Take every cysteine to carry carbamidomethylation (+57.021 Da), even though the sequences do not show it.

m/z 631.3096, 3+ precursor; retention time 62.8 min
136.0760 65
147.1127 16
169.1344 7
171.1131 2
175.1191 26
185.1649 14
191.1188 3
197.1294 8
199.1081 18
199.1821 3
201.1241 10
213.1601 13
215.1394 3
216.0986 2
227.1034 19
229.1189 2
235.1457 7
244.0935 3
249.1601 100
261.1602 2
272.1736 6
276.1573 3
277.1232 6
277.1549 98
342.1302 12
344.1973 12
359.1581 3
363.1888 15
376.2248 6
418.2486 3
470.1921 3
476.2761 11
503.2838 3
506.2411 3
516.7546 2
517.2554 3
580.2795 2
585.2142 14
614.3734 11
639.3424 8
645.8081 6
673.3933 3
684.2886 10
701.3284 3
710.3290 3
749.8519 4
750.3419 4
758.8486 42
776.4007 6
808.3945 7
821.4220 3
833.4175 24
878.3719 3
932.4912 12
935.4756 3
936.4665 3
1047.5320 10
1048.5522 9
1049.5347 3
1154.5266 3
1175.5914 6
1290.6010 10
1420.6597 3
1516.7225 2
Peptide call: IYVPEDQDVGHYLSEK
Probability: 99%
Lower-ranked matches: n/a
PTMs: none; Elemental formula: C85H126N20O29; Bond coverage: 14 of 15; Measured neutral mass: 1890.907 Da
Marked peaks: Imm-Y = 136.0760 | y(1) = 147.1127 | VP-CO internal = 169.1344 | VP internal = 197.1294 | PE-CO internal = 199.1081 | LS internal = 201.1241 | DQ-CO internal = 216.0986 | PE internal = 227.1034 | DQ internal = 244.0935 | a(2) = 249.1601 | y(2) = 276.1573 | b(2) = 277.1549 | PED internal = 342.1302 | y(3) = 363.1888 | b(3) = 376.2248 | PEDQ internal = 470.1921 | y(4) = 476.2761 | y(13) 3+ = 506.2411 | y(5) = 639.3424 | y(11) 2+ = 645.8081 | PEDQDV internal = 684.2886 | y(12)-H2O 2+ = 701.3284 | y(12) 2+ = 710.3290 | y(13)-H2O 2+ = 749.8519 | y(13)-NH3 2+ = 750.3419 | y(13) 2+ = 758.8486 | y(6) = 776.4007 | y(14) 2+ = 808.3945 | y(7) = 833.4175 | y(8) = 932.4912 | y(9) = 1047.5320 | y(10) = 1175.5914 | y(11) = 1290.6010 | y(13) = 1516.7225

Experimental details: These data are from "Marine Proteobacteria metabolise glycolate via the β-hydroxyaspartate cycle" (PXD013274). The sample was taken from Paracoccus denitrificans PD1222. Sample conditions: strain: PD1222; material: cells; time: mid-exponential phase; extract: SDS lysate, tryptic peptides (SP3). Proteins were proteolysed with trypsin. For these measurements the instrument was Q Exactive.